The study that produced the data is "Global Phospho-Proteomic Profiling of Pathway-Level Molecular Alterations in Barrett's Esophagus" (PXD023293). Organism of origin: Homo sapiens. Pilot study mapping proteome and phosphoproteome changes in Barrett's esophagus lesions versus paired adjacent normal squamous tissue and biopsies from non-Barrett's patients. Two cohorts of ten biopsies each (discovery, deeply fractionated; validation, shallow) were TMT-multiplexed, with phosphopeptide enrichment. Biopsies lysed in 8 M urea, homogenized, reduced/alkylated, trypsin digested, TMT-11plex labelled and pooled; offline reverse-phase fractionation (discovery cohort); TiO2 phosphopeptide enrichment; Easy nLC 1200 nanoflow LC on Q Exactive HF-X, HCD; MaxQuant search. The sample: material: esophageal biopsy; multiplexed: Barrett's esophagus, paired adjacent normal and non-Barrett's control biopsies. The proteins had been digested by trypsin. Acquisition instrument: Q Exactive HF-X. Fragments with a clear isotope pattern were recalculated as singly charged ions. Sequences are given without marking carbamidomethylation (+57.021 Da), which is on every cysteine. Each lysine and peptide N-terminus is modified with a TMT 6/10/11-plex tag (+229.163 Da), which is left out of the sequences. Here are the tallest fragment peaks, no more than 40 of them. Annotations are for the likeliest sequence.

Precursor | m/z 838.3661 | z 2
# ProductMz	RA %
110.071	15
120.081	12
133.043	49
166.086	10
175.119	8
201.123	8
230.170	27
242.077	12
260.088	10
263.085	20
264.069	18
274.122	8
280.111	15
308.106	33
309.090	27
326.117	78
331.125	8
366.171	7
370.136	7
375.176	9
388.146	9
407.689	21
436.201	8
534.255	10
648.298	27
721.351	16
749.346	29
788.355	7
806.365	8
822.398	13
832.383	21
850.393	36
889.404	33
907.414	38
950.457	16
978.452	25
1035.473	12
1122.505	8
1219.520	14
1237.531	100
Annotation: {"y1+ +F": 166.086, "y2+ +C": 326.117, "b3+ +GSC": 534.255, "b4+ +N": 648.298, "b5+ +T": 749.346, "b6+ +T": 850.393, "b7+ +G": 907.414, "b8+ +A": 978.452, "b9+ +G": 1035.473, "b10+ +S": 1122.505, "b11+ +D": 1237.531, "y2-H2O+": 308.106, "b6-H2O+": 832.383, "b7-H2O+": 889.404, "b11-H2O+": 1219.520, "a5+": 721.351, "a6+": 822.398, "a8+": 950.457, "internal GSD-H2O": 242.077, "internal GSD": 260.088, "internal IC": 274.122, "internal AGSD": 331.125, "Imm-F": 120.081, "Imm-C(cam)": 133.043, "whole tag": 230.170}
Peptide: GSCNTTGAGSDICF
Confidence: 99%
Also possible: none
Mods: only the fixed ones
Formula: C64[13C]4H107N18[15N]O26S2
Monoisotopic mass: 1674.7181 Da
Error: -0.2 ppm
Intensity explained: 78%
Backbone bonds with an ion: 11 of 13
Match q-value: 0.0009
Organism: Homo sapiens
Residues the ladder does not order: G1-C3